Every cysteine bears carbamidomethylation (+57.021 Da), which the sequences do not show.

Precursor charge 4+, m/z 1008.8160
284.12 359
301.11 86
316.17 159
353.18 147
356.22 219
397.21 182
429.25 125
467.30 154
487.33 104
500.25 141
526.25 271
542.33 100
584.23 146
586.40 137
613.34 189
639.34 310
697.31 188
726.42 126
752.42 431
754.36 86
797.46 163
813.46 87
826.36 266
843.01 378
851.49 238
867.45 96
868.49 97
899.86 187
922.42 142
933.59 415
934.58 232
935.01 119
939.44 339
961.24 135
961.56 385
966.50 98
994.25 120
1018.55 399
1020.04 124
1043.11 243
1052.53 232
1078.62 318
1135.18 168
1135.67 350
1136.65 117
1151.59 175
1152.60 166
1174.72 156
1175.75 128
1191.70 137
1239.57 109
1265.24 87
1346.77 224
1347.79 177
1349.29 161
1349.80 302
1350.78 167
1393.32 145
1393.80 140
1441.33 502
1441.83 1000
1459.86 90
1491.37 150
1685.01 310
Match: NADPGELELIVPSPAFILAAESLPKIGDLQPHIVNLLK
ID confidence: 0.99
PTMs: none
Elemental formula: C186H303N45O54
Calculated monoisotopic mass: 4031.2347 Da
Precursor error: +0.0 ppm
Backbone bonds with an ion: 20 of 37
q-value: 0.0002
Precursor neutral mass: 4031.235 Da
Stretches of unproven order: N1-D3, P4-E6, P12-S13, P14-A15, A20-L23, P24-K25, G27-D28, L29-Q30, P31-I33, N35-K38
Fragment assignments: 284.12 = internal ADP, 301.11 = b_3, 316.17 = internal PAF, 353.18 = internal PSPA, 356.22 = internal LEL, 397.21 = internal PGEL, 429.25 = internal PAFI, 467.30 = y_8++, 487.33 = y_4, 500.25 = internal PSPAF, 526.25 = internal PGELE, 542.33 = internal PAFIL, 584.23 = b_6, 586.40 = y_5, 639.34 = internal PGELEL, 697.31 = b_7, 826.36 = b_8, 843.01 = y_15++, 899.86 = y_25+++, 922.42 = b_9-NH3, 933.59 = y_8, 939.44 = b_9, 961.24 = y_27+++, 994.25 = y_28+++, 1043.11 = y_19++, 1052.53 = b_10, 1078.62 = y_20++, 1135.18 = y_21++, 1135.67 = y_21++ M+1, 1151.59 = b_11, 1174.72 = y_10, 1191.70 = y_22++, 1265.24 = y_23++, 1346.77 = y_12, 1349.29 = y_25++, 1349.80 = y_25++ M+1, 1441.33 = y_27++, 1441.83 = y_13-H2O, 1459.86 = y_13, 1685.01 = y_15

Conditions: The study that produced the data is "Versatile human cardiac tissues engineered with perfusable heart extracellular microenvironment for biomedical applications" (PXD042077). Organism: Sus scrofa domesticus. Conditions of this sample: material: decellularized heart extracellular matrix hydrogel. Digested with trypsin. Fragmentation: HCD; instrument: Q Exactive HF.